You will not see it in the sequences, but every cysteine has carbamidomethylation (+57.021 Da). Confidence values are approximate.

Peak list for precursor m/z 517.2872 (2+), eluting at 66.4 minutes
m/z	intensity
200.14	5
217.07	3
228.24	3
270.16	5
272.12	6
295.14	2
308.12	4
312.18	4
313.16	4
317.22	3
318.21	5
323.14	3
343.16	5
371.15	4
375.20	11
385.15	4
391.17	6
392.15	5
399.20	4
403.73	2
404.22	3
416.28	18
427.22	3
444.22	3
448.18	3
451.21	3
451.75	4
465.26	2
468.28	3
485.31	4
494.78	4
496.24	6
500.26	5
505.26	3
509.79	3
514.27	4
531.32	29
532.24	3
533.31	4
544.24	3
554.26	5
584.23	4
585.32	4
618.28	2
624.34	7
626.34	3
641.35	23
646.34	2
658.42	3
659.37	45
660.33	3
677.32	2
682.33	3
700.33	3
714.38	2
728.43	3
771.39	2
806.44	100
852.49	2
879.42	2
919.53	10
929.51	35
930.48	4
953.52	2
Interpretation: NLFQDVGLK
Chance of being right: 99%
Mods: none
Formula: C47H76N12O14
Calculated monoisotopic mass: 1032.5604 Da
Intensity explained: 57%
Source protein: Outer membrane protein, cobalt-zinc-cadmium efflux system (SAMN05444388_11472, A0A1M5UNJ6)
Protein positions: 131-139
Species: Flavobacterium johnsoniae
Measured neutral mass: 1032.560 Da
Marked peaks: 317.22 -> y3 | 416.28 -> y4 | 531.32 -> y5 | 659.37 -> y6 | 806.44 -> y7 | 403.73 -> y7(2+) | 919.53 -> y8 | 375.20 -> b3 | 618.28 -> b5 | 641.35 -> y6-H2O | 451.75 -> y8-NH3(2+) | 700.33 -> b6-NH3 | 200.14 -> a2 | 272.12 -> internal DVG | 343.16 -> internal QDV

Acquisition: Sample: Flavobacterium johnsoniae. Sample details: medium: CYE medium. Digestion enzyme: trypsin. Instrument for these spectra: timsTOF Pro.